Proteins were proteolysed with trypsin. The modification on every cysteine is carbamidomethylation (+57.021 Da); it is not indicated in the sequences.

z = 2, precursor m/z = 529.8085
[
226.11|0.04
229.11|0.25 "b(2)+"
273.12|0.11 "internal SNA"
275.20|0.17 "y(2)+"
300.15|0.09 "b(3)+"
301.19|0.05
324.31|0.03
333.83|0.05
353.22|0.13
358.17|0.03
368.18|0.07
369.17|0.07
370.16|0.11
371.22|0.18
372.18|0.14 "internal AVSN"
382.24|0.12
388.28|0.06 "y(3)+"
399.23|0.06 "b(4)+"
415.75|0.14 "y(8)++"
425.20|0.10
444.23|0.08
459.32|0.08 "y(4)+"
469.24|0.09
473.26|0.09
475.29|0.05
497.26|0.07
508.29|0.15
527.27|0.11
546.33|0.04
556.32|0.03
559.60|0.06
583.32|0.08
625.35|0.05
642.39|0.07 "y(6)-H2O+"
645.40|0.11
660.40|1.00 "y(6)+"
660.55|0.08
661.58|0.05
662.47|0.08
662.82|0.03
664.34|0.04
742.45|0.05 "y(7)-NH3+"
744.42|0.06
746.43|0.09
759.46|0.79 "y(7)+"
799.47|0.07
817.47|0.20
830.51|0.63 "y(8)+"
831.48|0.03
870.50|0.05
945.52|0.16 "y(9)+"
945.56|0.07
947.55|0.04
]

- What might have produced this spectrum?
  LDAVSNALKK 99%